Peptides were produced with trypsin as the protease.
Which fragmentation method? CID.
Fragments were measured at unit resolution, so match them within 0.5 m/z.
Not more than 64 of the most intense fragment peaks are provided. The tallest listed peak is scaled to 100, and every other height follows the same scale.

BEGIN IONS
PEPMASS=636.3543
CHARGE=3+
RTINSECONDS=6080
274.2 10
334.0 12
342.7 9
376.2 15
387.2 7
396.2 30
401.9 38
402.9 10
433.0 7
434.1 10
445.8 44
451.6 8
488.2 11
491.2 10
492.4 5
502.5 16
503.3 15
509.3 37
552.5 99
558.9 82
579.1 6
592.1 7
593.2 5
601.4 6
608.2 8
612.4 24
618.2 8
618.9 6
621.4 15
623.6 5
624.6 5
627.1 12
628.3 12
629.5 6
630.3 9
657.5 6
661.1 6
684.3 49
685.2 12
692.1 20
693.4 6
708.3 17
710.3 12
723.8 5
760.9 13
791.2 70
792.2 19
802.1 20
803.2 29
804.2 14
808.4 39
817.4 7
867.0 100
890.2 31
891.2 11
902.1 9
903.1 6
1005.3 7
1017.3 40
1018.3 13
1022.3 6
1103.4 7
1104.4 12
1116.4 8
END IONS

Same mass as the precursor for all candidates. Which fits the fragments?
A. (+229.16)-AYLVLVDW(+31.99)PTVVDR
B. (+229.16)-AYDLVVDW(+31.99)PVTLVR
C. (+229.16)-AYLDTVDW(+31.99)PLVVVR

B, which is (+229.16)-AYDLVVDW(+31.99)PVTLVR. A count of matched b and y ions gives 2 for A, 18 for B and 4 for C.

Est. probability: 90%
Assignments:
y6(2+) 342.7
b5(2+) 396.2
b6(2+) 445.8
y7(2+) 451.6
y4 488.2
y8(2+) 509.3
y9(2+) 558.9
b3 579.1
y10(2+) 608.2
b8(2+) 612.4
parent-18(3+) 630.3
y6 684.3
y6 13C 685.2
b4 692.1
b10(2+) 710.3
b11(2+) 760.9
b5 791.2
b5 13C 792.2
b12-18(2+) 808.4
b12(2+) 817.4
b13(2+) 867.0
b6 890.2
b6 13C 891.2
y7 902.1
y7 13C 903.1
b7 1005.3
y8 1017.3
y8 13C 1018.3
y9 1116.4